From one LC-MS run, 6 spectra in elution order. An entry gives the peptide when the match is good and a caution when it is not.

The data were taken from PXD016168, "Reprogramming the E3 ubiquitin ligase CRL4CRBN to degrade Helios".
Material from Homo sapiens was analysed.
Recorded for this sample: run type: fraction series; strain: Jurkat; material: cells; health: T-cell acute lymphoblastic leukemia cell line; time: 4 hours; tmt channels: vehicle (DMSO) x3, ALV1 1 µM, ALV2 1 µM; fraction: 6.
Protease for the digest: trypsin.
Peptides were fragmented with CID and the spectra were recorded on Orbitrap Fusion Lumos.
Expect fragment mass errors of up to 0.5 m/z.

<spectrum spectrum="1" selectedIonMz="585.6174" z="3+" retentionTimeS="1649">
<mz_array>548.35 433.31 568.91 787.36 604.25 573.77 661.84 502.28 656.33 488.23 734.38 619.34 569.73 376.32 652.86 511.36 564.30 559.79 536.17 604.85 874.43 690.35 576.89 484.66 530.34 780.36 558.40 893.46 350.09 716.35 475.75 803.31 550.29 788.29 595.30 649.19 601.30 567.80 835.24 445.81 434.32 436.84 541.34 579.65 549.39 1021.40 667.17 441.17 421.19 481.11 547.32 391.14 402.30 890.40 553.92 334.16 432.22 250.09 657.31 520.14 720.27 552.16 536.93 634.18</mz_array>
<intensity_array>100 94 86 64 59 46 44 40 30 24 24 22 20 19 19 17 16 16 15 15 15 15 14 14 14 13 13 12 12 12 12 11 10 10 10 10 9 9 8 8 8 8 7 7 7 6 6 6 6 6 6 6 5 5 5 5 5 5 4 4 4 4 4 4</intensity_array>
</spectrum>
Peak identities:
| m/z | ion |
|---|---|
| 376.32 | y1 |
| 432.22 | y6-H2O++ |
| 433.31 | y2 |
| 434.32 | y2 isotope |
| 441.17 | y6++ |
| 475.75 | y7-H2O++ |
| 484.66 | y7++ |
| 488.23 | b2 |
| 502.28 | b7-H2O++ |
| 511.36 | b7++ |
| 530.34 | y3-H2O |
| 541.34 | y8-H2O++ |
| 548.35 | y3 |
| 549.39 | y3 isotope |
| 550.29 | y8++ |
| 559.79 | b8-H2O++ |
| 568.91 | b8++ |
| 576.89 | y9-H2O++ |
| 579.65 | parent-H2O+++ |
| 595.30 | b9-H2O++ |
| 601.30 | y4-H2O |
| 604.25 | b9++ |
| 619.34 | y4 |
| 652.86 | b10-H2O++ |
| 656.33 | b4 |
| 657.31 | b4 isotope |
| 661.84 | b10++ |
| 716.35 | y5-H2O |
| 734.38 | y5 |
| 787.36 | b5 |
| 788.29 | b5 isotope |
| 874.43 | b6 |
| 1021.40 | b7 |
Best match: (+229.16)-EEPAMSM(+15.99)DAN(+0.98)GK(+229.16) [favoured] or (+229.16)-EEPAM(+15.99)SMDAN(+0.98)GK(+229.16) [outside chance]
Positional isomers that this scan does not fully resolve.

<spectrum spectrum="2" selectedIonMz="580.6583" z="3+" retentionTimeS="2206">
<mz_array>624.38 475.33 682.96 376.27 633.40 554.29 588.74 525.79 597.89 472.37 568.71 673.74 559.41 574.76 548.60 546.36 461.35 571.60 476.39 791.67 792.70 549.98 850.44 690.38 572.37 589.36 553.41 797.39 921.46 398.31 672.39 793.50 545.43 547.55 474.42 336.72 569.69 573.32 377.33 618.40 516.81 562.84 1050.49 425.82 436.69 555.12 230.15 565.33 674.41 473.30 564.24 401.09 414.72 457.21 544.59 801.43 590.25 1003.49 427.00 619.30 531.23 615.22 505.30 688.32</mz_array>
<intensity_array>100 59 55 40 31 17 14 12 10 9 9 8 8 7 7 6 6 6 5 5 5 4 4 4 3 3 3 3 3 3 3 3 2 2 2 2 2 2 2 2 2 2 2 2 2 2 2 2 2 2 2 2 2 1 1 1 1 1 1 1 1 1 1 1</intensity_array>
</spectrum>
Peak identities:
| m/z | ion |
|---|---|
| 376.27 | y1 |
| 377.33 | y1 isotope |
| 398.31 | b2 |
| 461.35 | b7++ |
| 475.33 | y2 |
| 476.39 | y2 isotope |
| 525.79 | b8++ |
| 545.43 | b9-H2O++ |
| 546.36 | y3 |
| 547.55 | y3 isotope |
| 554.29 | b9++ |
| 588.74 | b10-H2O++ |
| 597.89 | b10++ |
| 624.38 | b4 |
| 633.40 | y4 |
| 673.74 | b12-H2O++ |
| 682.96 | b12++ |
| 690.38 | y5 |
| 850.44 | b6 |
| 921.46 | b7 |
| 1050.49 | b8 |
Best match: (+229.16)-PAPEPEAEGSAVK(+229.16) [secure]

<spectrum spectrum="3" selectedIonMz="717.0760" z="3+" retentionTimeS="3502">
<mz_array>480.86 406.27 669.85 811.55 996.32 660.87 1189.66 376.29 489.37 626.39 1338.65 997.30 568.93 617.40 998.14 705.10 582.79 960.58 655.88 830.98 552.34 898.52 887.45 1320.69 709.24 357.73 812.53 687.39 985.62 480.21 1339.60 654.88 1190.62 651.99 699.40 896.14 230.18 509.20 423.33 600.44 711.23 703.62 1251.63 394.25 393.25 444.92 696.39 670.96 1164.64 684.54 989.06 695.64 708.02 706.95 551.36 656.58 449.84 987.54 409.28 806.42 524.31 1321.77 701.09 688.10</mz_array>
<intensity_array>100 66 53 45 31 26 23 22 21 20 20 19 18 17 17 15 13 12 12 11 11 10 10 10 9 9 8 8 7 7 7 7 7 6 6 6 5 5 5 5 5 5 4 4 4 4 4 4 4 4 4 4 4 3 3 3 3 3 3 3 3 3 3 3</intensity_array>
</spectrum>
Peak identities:
| m/z | ion |
|---|---|
| 357.73 | y4++ |
| 376.29 | y1 |
| 406.27 | y5++ |
| 423.33 | b3++ |
| 449.84 | y6++ |
| 480.86 | b4++ |
| 489.37 | y2 |
| 582.79 | b6++ |
| 600.44 | y3-NH3 |
| 617.40 | y3 |
| 626.39 | b7++ |
| 660.87 | b8-H2O++ |
| 669.85 | b8++ |
| 696.39 | y4-H2O |
| 699.40 | b2-NH3 |
| 811.55 | y5 |
| 812.53 | y5 isotope |
| 830.98 | b11++ |
| 896.14 | y12++ |
| 898.52 | y6 |
| 960.58 | b4 |
| 985.62 | y7 |
| 1164.64 | b6 |
| 1189.66 | y9 |
| 1190.62 | y9 isotope |
| 1251.63 | b7 |
| 1320.69 | b8-H2O |
| 1321.77 | b8-H2O isotope |
| 1338.65 | b8 |
| 1339.60 | b8 isotope |
Best match: (+229.16)-EK(+229.16)EN(+0.98)GFSSPPQIK(+229.16) [secure]

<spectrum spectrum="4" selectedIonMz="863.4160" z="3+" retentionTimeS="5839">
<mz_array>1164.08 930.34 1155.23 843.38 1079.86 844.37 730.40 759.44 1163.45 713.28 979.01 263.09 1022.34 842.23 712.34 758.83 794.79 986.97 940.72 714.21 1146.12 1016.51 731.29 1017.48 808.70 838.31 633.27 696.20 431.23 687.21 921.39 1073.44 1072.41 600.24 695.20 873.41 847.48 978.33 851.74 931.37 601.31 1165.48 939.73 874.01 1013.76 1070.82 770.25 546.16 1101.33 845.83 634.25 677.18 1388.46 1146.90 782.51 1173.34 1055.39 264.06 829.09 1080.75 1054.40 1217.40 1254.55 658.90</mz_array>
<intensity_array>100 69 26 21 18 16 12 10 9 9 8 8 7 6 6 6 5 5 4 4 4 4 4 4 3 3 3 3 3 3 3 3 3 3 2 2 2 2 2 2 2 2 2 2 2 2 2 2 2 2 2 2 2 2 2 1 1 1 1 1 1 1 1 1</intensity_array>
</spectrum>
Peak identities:
| m/z | ion |
|---|---|
| 263.09 | y2 |
| 431.23 | y4 |
| 633.27 | y6 |
| 634.25 | y6 isotope |
| 712.34 | b7-H2O |
| 713.28 | b7-NH3 |
| 714.21 | b7-NH3 isotope |
| 730.40 | y12++ or b7 |
| 758.83 | y13++ |
| 843.38 | y8 |
| 873.41 | b16++ |
| 930.34 | y17++ |
| 1072.41 | b11 |
| 1079.86 | b20++ |
| 1163.45 | b22++ |
Best match: ENGSDNLPSSAGSGDK(+229.16)PLSDPAPF [secure]

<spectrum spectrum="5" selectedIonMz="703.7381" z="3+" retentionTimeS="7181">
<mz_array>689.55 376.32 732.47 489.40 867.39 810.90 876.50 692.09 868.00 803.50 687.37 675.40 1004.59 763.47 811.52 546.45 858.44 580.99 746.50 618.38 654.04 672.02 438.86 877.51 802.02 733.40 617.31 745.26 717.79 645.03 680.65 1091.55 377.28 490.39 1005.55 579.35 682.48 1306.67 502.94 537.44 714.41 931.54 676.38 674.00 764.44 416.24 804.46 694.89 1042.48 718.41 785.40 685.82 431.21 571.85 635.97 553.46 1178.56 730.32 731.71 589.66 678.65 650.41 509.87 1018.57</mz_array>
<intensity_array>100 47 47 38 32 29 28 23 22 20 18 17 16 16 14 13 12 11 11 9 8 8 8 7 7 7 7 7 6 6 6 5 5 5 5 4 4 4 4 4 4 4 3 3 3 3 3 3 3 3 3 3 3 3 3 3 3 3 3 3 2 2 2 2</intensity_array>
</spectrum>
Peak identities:
| m/z | ion |
|---|---|
| 376.32 | y1 |
| 377.28 | y1 isotope |
| 416.24 | b2 |
| 489.40 | y2 |
| 490.39 | y2 isotope |
| 509.87 | y8++ |
| 546.45 | b8++ |
| 553.46 | y9++ |
| 579.35 | b3 |
| 580.99 | b9-H2O++ |
| 617.31 | y10++ |
| 618.38 | y3 |
| 654.04 | b10++ |
| 674.00 | y11++ |
| 675.40 | y4 |
| 676.38 | y4 isotope |
| 689.55 | b11++ |
| 714.41 | y5-H2O |
| 732.47 | y5 |
| 733.40 | y5 isotope |
| 746.50 | b13++ |
| 763.47 | b5 |
| 764.44 | b5 isotope |
| 803.50 | y6 |
| 804.46 | y6 isotope |
| 810.90 | b14++ |
| 858.44 | b15-H2O++ or b6-H2O |
| 867.39 | b15++ |
| 876.50 | b6 |
| 877.51 | b6 isotope |
| 931.54 | y7 |
| 1004.59 | b7 |
| 1005.55 | b7 isotope |
| 1018.57 | y8 |
| 1091.55 | b8 |
| 1306.67 | b10 |
Best match: (+229.16)-SVYLAIQSSQAGGELK(+229.16) [secure]

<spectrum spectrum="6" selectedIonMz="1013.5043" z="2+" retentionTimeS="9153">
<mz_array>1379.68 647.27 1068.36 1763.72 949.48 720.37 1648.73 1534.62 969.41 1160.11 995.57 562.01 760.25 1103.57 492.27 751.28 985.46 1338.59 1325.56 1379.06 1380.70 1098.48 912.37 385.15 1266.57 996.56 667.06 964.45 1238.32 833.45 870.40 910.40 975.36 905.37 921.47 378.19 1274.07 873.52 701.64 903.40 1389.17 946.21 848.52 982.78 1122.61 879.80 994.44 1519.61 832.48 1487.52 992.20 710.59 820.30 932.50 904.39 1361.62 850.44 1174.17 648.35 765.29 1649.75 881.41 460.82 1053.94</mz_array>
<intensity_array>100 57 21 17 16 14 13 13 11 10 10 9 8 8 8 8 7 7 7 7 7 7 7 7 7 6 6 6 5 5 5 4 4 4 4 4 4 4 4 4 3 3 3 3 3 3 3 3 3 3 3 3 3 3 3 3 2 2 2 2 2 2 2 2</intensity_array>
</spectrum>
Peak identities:
| m/z | ion |
|---|---|
| 378.19 | y3 |
| 492.27 | b2 |
| 647.27 | y6 |
| 648.35 | y6 isotope |
| 760.25 | y7 |
| 820.30 | b6 |
| 964.45 | b8 |
| 975.36 | y9 |
| 1266.57 | b11 |
| 1361.62 | b12-H2O |
| 1379.68 | b12 |
| 1534.62 | y16 |
| 1648.73 | b15 |
| 1649.75 | b15 isotope |
| 1763.72 | b16 |
Best match: (+229.16)-YVPGSSGSSNTLPTADPF [secure]